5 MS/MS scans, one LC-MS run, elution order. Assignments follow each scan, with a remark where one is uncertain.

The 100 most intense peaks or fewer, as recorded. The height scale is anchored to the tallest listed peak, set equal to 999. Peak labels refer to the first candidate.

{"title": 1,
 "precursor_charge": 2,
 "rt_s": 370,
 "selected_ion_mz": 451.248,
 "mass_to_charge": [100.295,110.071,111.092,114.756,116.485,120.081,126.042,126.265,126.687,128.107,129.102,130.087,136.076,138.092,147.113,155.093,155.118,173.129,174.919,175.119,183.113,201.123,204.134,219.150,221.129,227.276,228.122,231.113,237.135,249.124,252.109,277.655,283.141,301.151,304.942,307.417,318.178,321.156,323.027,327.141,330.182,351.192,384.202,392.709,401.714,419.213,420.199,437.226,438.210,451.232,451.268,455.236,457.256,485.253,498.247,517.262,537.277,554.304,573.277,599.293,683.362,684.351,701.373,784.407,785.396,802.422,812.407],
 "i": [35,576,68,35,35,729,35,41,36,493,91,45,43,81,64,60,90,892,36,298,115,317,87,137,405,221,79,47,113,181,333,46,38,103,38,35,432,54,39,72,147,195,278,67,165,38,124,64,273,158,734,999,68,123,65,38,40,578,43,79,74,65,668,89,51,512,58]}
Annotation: 147.113 -> y1, 204.134 -> y2, 318.178 -> y3, 455.236 -> y4, 228.122 -> y4(2+), 554.304 -> y5, 277.655 -> y5(2+), 701.373 -> y6, 351.192 -> y6(2+), 802.422 -> y7, 401.714 -> y7(2+), 201.123 -> b2, 129.102 -> y1-18, 130.087 -> y1-17, 301.151 -> y3-17, 437.226 -> y4-18, 438.210 -> y4-17, 537.277 -> y5-17, 684.351 -> y6-17, 784.407 -> y7-18, 785.396 -> y7-17, 392.709 -> y7-18(2+), 183.113 -> b2-18, 330.182 -> b3-18, 173.129 -> a2, 221.129 -> int(TF-28), 231.113 -> int(TF-18), 237.135 -> int(VH), 249.124 -> int(TF), 252.109 -> int(HN), 384.202 -> int(FVH), 485.253 -> int(TFVH), 498.247 -> int(FVHN), 110.071 -> H immonium, 120.081 -> F immonium
Top hit: VTFVHNGK - 99%
Modifications: none; Explained intensity: 72%; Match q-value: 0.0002; Measured neutral mass: 900.481 Da

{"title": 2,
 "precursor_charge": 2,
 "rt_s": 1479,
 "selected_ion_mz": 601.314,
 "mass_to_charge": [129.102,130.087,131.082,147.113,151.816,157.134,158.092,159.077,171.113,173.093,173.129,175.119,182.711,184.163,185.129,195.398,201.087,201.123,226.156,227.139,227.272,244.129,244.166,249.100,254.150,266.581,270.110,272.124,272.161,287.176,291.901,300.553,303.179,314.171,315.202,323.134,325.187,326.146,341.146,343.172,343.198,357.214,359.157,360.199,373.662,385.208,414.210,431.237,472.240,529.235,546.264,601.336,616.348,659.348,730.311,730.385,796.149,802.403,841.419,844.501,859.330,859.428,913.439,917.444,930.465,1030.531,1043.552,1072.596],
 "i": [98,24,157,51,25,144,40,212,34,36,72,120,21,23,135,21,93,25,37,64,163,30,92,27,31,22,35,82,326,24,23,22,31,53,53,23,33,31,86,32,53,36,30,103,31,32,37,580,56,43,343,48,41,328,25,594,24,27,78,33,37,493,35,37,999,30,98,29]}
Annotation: 175.119 -> y1, 303.179 -> y2, 360.199 -> y3, 431.237 -> y4, 546.264 -> y5, 659.348 -> y6, 730.385 -> y7, 859.428 -> y8, 930.465 -> y9, 1043.552 -> y10, 159.077 -> b2, 272.161 -> b3, 343.198 -> b4, 472.240 -> b5, 158.092 -> y1-17, 343.172 -> y3-17, 414.210 -> y4-17, 529.235 -> y5-17, 841.419 -> y8-18, 913.439 -> y9-17, 254.150 -> b3-18, 325.187 -> b4-18, 131.082 -> a2, 244.166 -> a3, 315.202 -> a4, 157.134 -> int(AI-28), 173.093 -> int(AE-28), 185.129 -> int(AI), 201.087 -> int(AE), 272.124 -> int(AEA), 314.171 -> int(IAE), 385.208 -> int(AIAE)
Top hit: SAIAEAIDAGQR - 99%
Modifications: none; Explained intensity: 80%; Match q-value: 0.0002; Measured neutral mass: 1200.613 Da

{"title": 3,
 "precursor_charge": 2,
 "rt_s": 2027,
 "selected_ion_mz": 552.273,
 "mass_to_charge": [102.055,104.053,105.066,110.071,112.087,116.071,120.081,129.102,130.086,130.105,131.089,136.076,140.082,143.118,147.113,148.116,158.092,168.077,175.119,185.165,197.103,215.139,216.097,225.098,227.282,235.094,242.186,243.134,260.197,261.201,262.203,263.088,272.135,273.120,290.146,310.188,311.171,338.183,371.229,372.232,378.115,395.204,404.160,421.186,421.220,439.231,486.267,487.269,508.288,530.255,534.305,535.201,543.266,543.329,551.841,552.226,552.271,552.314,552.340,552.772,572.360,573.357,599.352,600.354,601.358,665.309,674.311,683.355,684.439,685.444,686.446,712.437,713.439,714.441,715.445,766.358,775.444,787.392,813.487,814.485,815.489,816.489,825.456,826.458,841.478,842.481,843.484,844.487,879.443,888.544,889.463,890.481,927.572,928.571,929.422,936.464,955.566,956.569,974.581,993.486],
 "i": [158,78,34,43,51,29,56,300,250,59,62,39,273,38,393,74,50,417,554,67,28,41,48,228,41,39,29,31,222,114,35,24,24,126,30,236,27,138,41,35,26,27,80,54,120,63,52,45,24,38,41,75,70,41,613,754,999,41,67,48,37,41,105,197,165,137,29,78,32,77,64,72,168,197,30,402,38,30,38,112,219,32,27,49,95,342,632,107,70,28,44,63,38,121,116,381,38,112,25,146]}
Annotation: none
Top hit: unidentified
Measured neutral mass: 1102.531 Da

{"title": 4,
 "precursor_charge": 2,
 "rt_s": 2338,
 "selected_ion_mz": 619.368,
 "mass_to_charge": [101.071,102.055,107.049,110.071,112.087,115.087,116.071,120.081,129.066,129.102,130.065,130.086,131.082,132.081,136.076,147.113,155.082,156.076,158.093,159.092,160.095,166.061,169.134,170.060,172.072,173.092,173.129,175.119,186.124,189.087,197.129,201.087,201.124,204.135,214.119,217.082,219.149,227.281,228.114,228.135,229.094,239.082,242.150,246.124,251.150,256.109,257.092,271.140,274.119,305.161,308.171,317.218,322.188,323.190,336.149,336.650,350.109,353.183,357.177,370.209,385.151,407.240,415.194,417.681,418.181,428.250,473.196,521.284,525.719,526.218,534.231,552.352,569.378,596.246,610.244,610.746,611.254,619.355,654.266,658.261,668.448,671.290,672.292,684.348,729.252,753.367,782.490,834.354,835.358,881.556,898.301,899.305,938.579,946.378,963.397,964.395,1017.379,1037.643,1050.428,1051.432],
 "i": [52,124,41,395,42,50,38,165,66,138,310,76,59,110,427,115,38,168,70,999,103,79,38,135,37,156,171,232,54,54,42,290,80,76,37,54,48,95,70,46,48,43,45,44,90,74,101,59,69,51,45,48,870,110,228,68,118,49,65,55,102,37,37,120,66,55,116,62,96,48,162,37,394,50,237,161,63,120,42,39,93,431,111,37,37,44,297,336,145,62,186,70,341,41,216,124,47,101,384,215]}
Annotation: 175.119 -> y1, 569.378 -> y5, 668.448 -> y6, 782.490 -> y7, 881.556 -> y8, 938.579 -> y9, 1037.643 -> y10, 201.087 -> b2, 357.177 -> b4, 158.093 -> y1-17, 552.352 -> y5-17, 173.092 -> a2, 102.055 -> E immonium, 112.087 -> R-17 immonium
Top hit: AEVGVNVPVVVR - 99%
Modifications: none; Explained intensity: 18%; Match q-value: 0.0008; Measured neutral mass: 1236.721 Da

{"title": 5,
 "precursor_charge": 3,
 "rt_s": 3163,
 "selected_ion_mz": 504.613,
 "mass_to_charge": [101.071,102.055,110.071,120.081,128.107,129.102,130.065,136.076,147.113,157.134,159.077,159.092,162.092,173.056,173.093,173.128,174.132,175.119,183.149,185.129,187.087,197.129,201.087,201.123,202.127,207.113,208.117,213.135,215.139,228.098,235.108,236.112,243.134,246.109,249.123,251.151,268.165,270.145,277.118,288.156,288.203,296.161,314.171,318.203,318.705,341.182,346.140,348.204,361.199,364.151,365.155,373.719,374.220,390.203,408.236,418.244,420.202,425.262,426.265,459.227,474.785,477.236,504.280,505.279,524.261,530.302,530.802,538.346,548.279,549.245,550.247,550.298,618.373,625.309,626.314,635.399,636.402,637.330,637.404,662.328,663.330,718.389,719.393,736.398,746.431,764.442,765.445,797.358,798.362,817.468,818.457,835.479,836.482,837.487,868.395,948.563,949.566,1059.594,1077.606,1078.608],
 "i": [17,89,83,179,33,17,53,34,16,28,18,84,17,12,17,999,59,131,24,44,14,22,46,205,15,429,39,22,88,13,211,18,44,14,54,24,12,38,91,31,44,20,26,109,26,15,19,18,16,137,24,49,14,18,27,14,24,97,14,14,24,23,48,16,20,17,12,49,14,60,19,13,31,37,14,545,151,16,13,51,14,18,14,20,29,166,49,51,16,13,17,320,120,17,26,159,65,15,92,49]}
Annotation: 175.119 -> y1, 288.203 -> y2, 425.262 -> y3, 213.135 -> y3(2+), 538.346 -> y4, 635.399 -> y5, 318.203 -> y5(2+), 764.442 -> y6, 835.479 -> y7, 418.244 -> y7(2+), 948.563 -> y8, 474.785 -> y8(2+), 1077.606 -> y9, 201.123 -> b2, 288.156 -> b3, 408.236 -> y3-17, 618.373 -> y5-17, 746.431 -> y6-18, 373.719 -> y6-18(2+), 817.468 -> y7-18, 818.457 -> y7-17, 1059.594 -> y9-18, 530.302 -> y9-18(2+), 270.145 -> b3-18, 173.128 -> a2, 157.134 -> int(LA-28), 173.093 -> int(AE-28), 185.129 -> int(LA), 201.087 -> int(AE), 207.113 -> int(SF-28), 215.139 -> int(EL-28), 235.108 -> int(SF), 243.134 -> int(EL), 249.123 -> int(FE-28), 251.151 -> int(LH), 277.118 -> int(FE), 296.161 -> int(ELA-18), 314.171 -> int(ELA), 346.140 -> int(SFE-18), 348.204 -> int(PLH), 364.151 -> int(SFE), 390.203 -> int(FEL), 477.236 -> int(LSFE), 102.055 -> E immonium, 110.071 -> H immonium, 120.081 -> F immonium, 174.132 -> a2+i, 202.127 -> b2+i, 208.117 -> int(SF-28)+i, 236.112 -> int(SF)+i, 318.705 -> y5(2+)+i, 365.155 -> int(SFE)+i, 374.220 -> y6-18(2+)+i, 426.265 -> y3+i, 530.802 -> y9-18(2+)+i, 636.402 -> y5+i, 637.404 -> y5+2i, 765.445 -> y6+i, 836.482 -> y7+i, 837.487 -> y7+2i, 949.566 -> y8+i, 1078.608 -> y9+i
Top hit: SLSFELAEPLHIR - 99%
Modifications: none; Explained intensity: 86%; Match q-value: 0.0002; Measured neutral mass: 1510.817 Da

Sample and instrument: The protein sample was treated with trypsin for digestion. Fragmentation was done with HCD.